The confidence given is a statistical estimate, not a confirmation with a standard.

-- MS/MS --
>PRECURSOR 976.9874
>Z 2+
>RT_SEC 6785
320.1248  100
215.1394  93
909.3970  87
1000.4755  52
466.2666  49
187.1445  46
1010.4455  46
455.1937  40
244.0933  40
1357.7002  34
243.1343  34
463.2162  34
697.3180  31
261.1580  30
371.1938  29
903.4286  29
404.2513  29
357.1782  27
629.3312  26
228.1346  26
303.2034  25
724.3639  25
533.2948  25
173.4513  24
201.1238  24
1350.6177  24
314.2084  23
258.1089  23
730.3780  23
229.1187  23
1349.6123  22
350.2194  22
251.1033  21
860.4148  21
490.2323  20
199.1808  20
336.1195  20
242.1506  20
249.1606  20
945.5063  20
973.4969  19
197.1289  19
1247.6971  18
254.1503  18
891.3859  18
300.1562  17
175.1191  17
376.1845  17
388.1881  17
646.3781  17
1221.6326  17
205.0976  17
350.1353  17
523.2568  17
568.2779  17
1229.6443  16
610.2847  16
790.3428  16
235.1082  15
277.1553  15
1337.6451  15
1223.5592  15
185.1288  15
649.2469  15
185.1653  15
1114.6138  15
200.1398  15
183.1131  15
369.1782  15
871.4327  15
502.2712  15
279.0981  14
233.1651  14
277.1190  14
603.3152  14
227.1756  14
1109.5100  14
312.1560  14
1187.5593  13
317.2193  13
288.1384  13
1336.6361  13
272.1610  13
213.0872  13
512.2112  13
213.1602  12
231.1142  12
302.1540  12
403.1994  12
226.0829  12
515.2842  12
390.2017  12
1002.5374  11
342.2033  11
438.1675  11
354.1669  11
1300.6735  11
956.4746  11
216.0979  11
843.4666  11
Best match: FGDYLGADLGTLTYYGVK
Confidence in the match: fairly confident, 90%
Modifications: none
Formula: C92H133N19O28
Precursor error: +1.8 ppm
Intensity explained: 15%
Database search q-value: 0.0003
Protein: Phospholipase, patatin family (HMPREF0397_1968, D5RFI3)
Position in protein: 472-489
Taxon: Fusobacterium nucleatum
Identified fragments: 320.12 = b3, 466.27 = y4, 1357.70 = y13, 629.33 = y5, 303.20 = y3, 730.38 = y6, 205.10 = b2, 1229.64 = y11, 1114.61 = y10, 1300.67 = y12, 843.47 = y7

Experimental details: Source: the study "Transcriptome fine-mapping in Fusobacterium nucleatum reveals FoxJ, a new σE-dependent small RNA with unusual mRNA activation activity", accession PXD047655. Organism(s): Fusobacterium nucleatum subsp. nucleatum ATCC 23726. Sample details: strain: ATCC 23726; material: cells; genome: NZ_CP028109.1. The protease here was trypsin. Acquired on Orbitrap Fusion with HCD.